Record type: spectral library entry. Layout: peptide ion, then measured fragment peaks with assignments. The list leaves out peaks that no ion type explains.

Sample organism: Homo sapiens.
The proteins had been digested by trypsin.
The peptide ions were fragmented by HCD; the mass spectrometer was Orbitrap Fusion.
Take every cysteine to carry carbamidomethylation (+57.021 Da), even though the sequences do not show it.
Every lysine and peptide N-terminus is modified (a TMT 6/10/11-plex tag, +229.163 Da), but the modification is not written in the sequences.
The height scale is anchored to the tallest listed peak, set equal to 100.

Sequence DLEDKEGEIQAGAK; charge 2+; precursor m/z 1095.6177
230.170	100	intact tag
345.197	25	b1
376.274	41	y1
447.313	21	y2
504.334	38	y3
575.371	44	y4
587.323	19	b3
687.861	14	b8²⁺
702.353	49	b4
703.430	26	y5
744.945	93	y10²⁺
802.458	12	y11²⁺
802.958	22	y11²⁺ M+1
816.514	33	y6
872.466	16	b12²⁺
907.980	8	b13²⁺
923.520	75	y13²⁺
924.022	96	y13²⁺ M+1
1002.576	39	y8
1059.606	15	b5
1086.610	55	p-H2O²⁺
1113.614	7	y9-H2O
1131.620	28	y9
1188.648	31	b6
1374.715	44	b8
1487.803	22	b9
1488.882	38	y10
1603.891	11	y11
1615.865	23	b10
1686.897	21	b11
1743.920	13	b12
1814.957	16	b13
1846.014	8	y13
Est. probability: 99%

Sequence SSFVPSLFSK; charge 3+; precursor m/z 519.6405
120.081	31	immonium F
157.097	6	internal-PS-CO
167.081	13	internal-PS-H2O
185.092	11	internal-PS
230.170	15	intact tag
280.165	8	internal-PSL-H2O
298.176	4	internal-PSL
376.275	39	y1
404.234	10	b2
454.277	5	y6²⁺
463.308	86	y2
523.308	14	a3
533.295	4	b3-H2O
551.303	71	b3
592.367	5	y3-H2O
610.376	80	y3
622.377	16	a4
650.371	100	b4
723.461	14	y4
792.483	3	y5-H2O
806.463	4	a6
810.494	19	y5
816.446	30	b6-H2O
834.457	30	b6
889.534	3	y6-H2O
907.547	10	y6
919.547	4	a7
929.529	4	b7-H2O
947.540	11	b7
Est. probability: 99%

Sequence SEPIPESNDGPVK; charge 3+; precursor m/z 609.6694
155.082	3	internal-GP
199.108	10	internal-EP-CO
202.083	3	internal-SN
227.103	18	internal-EP
230.077	2	internal-ND
230.170	9	intact tag
286.702	13	y3²⁺
296.124	3	internal-PES-H2O
314.135	7	internal-PES
315.215	2	y4²⁺
317.109	2	internal-SND
317.202	4	b1
376.276	45	y1
418.251	3	a2
428.178	3	internal-PESN
446.245	31	b2
475.344	17	y2
543.206	13	internal-PESND
543.298	31	b3
572.398	37	y3
577.307	5	y9-H2O²⁺
577.801	7	y9-NH3²⁺
586.313	5	y9²⁺
600.227	4	internal-PESNDG
628.387	39	a4
629.423	42	y4
638.371	1	b4-H2O
656.383	100	b4
726.436	2	y5-H2O
744.447	13	y5
841.469	2	y6-NH3
854.484	3	a6
858.491	5	y6
882.479	10	b6
927.511	3	y7-H2O
928.500	4	y7-NH3
945.522	7	y7
951.500	2	b7-H2O
969.511	3	b7
1056.557	2	y8-H2O
1057.546	2	y8-NH3
1074.565	2	y8
1083.556	2	b8
1154.595	2	y9-NH3
1171.618	2	y9
1198.582	3	b9
1255.603	3	b10
Est. probability: 99%

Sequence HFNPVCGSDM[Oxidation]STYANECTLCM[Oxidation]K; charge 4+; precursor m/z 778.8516
136.076	40	immonium Y
230.170	34	intact tag
314.674	57	b3²⁺
342.174	26	y3²⁺
363.200	43	b4²⁺
367.229	21	b1
375.166	18	internal-CTL
376.275	47	y1
412.734	17	b5²⁺
459.312	27	y2-CH4SO
523.311	40	y2
619.343	68	y3-CH4SO
622.290	26	b9²⁺
628.341	100	b3
683.342	68	y3
732.424	20	y4-CH4SO
780.840	22	b12-H2O²⁺
824.461	60	b5
833.475	18	y5-CH4SO
897.473	19	y5
984.486	21	b6
Est. probability: 99%